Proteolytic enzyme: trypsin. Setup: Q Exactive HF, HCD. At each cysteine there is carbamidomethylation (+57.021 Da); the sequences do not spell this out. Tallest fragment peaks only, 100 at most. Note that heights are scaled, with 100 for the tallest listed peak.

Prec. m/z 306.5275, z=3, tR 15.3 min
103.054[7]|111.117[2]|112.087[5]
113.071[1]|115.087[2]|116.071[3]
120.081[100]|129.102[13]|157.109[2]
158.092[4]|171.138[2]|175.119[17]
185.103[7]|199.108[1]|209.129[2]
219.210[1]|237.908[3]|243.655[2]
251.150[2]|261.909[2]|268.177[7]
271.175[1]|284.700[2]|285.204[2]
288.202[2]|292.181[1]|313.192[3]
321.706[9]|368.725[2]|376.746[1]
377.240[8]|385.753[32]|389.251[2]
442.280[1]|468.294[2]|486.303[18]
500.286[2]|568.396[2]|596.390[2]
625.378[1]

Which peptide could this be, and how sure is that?
FKRPTLR
Certainty: firm, 99%
Competing matches: n/a

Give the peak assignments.
120.081 (immonium F) | 385.753 (y6 2+) | 486.303 (y4) | 175.119 (y1) | 321.706 (y5 2+) | 377.240 (y6-NH3 2+) | 112.087 (immonium R-NH3) | 158.092 (y1-NH3) | 313.192 (y5-NH3 2+) | 288.202 (y2) | 389.251 (y3) | 468.294 (y4-H2O) | 157.109 (y1-H2O) | 285.204 (int(KR)) | 243.655 (y4 2+) | 271.175 (y2-NH3) | 625.378 (y5-NH3) | 376.746 (y6-H2O 2+) | 199.108 (int(PT))

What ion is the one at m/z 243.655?
The ion observed at m/z 243.655 is y4 2+. It represents the last 4 residues (PTLR), charge 2+.

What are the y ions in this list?
y1, y2, y3, y4, y5 and y6.